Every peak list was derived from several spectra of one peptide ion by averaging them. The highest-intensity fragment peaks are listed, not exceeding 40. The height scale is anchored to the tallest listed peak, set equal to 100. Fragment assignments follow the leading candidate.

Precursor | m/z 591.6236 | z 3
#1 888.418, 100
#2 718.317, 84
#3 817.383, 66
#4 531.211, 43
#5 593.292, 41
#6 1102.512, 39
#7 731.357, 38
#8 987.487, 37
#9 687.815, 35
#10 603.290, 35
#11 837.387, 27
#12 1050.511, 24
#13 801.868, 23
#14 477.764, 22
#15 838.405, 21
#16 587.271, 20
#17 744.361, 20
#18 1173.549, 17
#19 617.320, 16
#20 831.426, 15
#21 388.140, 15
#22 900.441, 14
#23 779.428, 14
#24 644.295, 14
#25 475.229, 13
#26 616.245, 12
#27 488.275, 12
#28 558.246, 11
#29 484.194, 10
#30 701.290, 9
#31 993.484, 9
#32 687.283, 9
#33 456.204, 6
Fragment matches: 603.290 y4, 718.317 y5 +D, 817.383 y6 +V, 888.418 y7 +A, 987.487 y8 +V, 1102.512 y9 +D, 1173.549 y10 +A, 644.295 y11^2 +N, 687.815 y12^2 +S, 744.361 y13^2 +L, 801.868 y14^2 +D, 837.387 y15^2 +A, 701.290 y5-17, 388.140 int(SNAD)
Proposed sequence: VADLSNADVAVDQYHR, confident
Mods: none
Calculated mass: 1771.8489 Da
Share of listed intensity explained: 60%

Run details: The material is from Zea mays. Fragmented using CID.